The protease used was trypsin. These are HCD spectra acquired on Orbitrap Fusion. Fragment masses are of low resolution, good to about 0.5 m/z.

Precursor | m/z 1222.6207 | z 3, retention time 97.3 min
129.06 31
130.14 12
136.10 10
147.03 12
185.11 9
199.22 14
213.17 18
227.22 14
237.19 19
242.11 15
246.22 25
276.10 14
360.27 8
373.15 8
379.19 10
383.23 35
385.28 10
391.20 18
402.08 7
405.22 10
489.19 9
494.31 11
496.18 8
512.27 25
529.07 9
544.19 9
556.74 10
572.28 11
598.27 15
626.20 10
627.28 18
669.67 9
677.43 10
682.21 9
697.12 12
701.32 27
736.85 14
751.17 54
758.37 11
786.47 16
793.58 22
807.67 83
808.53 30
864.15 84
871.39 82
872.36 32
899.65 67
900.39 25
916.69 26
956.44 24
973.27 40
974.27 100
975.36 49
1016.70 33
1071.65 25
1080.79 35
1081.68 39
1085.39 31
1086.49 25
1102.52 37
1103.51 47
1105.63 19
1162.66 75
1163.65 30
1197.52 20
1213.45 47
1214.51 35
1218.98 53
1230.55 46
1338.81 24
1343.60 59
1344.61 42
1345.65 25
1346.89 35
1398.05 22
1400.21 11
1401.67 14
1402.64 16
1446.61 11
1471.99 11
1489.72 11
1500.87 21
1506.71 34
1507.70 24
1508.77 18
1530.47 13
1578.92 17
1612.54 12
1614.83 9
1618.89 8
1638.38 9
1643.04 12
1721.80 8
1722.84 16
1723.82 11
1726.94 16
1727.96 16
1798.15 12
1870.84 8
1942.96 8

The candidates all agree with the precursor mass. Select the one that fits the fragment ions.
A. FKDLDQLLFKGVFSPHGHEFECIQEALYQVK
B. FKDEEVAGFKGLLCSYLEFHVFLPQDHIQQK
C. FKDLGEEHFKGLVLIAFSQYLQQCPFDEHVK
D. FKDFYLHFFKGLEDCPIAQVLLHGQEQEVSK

Option C. The b and y ions that match come to 10 for A, 8 for B, 33 for C and 7 for D.

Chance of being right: 99%
Fragment annotation: 147.03 -> y1 | 246.22 -> y2 | 383.23 -> y3 | 512.27 -> y4 | 627.28 -> y5 | 871.39 -> y7 | 974.27 -> y8 | 1102.52 -> y9 | 1230.55 -> y10 | 1343.60 -> y11 | 1506.71 -> y12 | 1721.80 -> y14 | 793.58 -> y20^3 | 1638.38 -> y28^2 | 276.10 -> b2 | 391.20 -> b3 | 956.44 -> b8 | 1103.51 -> b9 | 1401.67 -> b12 | 701.32 -> b12^2 | 1500.87 -> b13 | 751.17 -> b13^2 | 807.67 -> b14^2 | 1726.94 -> b15 | 864.15 -> b15^2 | 899.65 -> b16^2 | 973.27 -> b17^2 | 1016.70 -> b18^2 | 1080.79 -> b19^2 | 1218.98 -> b21^2 | 1346.89 -> b23^2 | 1446.61 -> b25^2 | 129.06 -> y1-H2O | 494.31 -> y4-H2O | 1489.72 -> y12-NH3 | 373.15 -> b3-H2O | 1071.65 -> b19-H2O^2 | 136.10 -> imm(Y) | 872.36 -> y7 isotope | 975.36 -> y8 isotope | 1344.61 -> y11 isotope | 1507.70 -> y12 isotope | 1727.96 -> b15 isotope